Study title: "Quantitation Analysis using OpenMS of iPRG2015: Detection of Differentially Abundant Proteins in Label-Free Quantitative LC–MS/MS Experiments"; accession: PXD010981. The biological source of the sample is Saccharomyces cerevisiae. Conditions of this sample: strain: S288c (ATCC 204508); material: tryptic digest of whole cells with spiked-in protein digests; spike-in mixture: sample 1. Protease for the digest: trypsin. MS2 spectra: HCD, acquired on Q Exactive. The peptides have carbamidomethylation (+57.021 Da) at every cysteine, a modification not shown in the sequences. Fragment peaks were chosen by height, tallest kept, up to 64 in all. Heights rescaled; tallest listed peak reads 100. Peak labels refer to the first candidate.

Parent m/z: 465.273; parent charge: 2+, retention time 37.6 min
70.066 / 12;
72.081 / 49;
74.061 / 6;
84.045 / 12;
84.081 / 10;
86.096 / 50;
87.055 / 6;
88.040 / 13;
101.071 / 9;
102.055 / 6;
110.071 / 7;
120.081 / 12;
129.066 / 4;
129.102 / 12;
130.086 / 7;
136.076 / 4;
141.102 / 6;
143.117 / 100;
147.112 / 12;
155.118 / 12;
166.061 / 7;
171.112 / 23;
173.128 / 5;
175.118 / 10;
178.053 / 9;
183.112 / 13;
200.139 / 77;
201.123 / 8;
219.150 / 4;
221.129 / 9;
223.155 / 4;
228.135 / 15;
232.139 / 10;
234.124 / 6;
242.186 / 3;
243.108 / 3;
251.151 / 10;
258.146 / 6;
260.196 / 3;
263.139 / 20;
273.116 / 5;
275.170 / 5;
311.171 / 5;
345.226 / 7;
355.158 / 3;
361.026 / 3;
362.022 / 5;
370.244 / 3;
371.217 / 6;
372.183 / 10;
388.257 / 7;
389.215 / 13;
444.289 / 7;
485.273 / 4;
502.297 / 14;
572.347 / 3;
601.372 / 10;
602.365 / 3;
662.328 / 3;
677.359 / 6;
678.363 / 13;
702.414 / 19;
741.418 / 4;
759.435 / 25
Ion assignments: 147.112 y1 +K, 260.196 y2 +L, 388.257 y3 +Q, 601.372 y5 +NV, 702.414 y6 +T, 759.435 y7 +G, 171.112 b2 +AV, 228.135 b3 +G, 129.102 y1-H2O, 130.086 y1-NH3, 242.186 y2-H2O, 370.244 y3-H2O, 741.418 y7-H2O, 371.217 y7-H2O++, 311.171 b4-H2O, 143.117 a2, 200.139 a3, 258.146 VGT internal, 72.081 immonium V, 74.061 immonium T, 84.045 immonium Q-NH3, 84.081 immonium K-NH3, 86.096 immonium L/I, 87.055 immonium N, 101.071 immonium Q
Rank 1: AVGTNVQLK (fair, 80%); alternatively AVGTVNQLK (speculative, 15%); alternatively NITVINQK (speculative, 5%)
Precursor neutral mass: 928.531 Da